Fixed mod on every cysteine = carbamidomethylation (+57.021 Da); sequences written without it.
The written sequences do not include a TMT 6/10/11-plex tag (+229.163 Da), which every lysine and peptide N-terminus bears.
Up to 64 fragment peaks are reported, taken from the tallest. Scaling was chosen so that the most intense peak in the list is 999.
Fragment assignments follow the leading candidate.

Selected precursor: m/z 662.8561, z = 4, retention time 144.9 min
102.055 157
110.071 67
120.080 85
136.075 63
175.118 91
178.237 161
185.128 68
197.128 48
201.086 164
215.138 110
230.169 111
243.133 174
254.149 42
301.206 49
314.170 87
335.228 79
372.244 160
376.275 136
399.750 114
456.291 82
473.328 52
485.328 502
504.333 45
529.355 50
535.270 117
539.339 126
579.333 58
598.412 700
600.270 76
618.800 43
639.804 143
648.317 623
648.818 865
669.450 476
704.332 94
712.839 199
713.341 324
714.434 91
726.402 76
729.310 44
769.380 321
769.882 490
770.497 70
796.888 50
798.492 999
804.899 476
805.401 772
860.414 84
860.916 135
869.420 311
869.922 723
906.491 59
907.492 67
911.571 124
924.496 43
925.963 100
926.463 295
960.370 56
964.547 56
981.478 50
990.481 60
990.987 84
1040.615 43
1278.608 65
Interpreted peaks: E immonium = 102.055, H immonium = 110.071, y1 = 175.118, int(AL) = 185.128, int(AE) = 201.086, int(EL-CO) = 215.138, cleaved tag = 230.169, int(EL) = 243.133, b1 = 301.206, int(LAE) = 314.170, b2 = 372.244, b3 = 485.328, y8++ = 535.270, b4 = 598.412, y4 = 600.270, y10-NH3++ = 639.804, y10++ = 648.317, y10++ M+1 = 648.818, b5 = 669.450, y11-NH3++ = 704.332, y11++ = 712.839, y11++ M+1 = 713.341, y5 = 729.310, y12++ = 769.380, y12++ M+1 = 769.882, a6 = 770.497, b6 = 798.492, y13++ = 804.899, y13++ M+1 = 805.401, y14-H2O++ = 860.414, y14-H2O++ M+1 = 860.916, y14++ = 869.420, b7 = 911.571, y15++ = 925.963, y16++ = 990.481, y16++ M+1 = 990.987, b8 = 1040.615, y10-NH3 = 1278.608
Match: AALLAELEALEPEALREHCQR
Confidence: 99%
Modifications: only the fixed ones
Chemical formula: C111[13C]4H191N32[15N]O36S
Theoretical neutral mass: 2647.3955 Da
Precursor mass error: -0.1 ppm
Intensity explained: 78%
Source protein: UDP-N-acetylglucosamine pyrophosphorylase 1 like 1 (UAP1L1, A0ABI7Z7D8)
Protein's organism: Felis catus
Order not shown by the fragments: P12-E13, A14-R16, H18-Q20

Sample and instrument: Sample source (organism): Felis catus. Sample details: material: kidney medulla. The sample was digested using trypsin. Recorded on Orbitrap Fusion Lumos.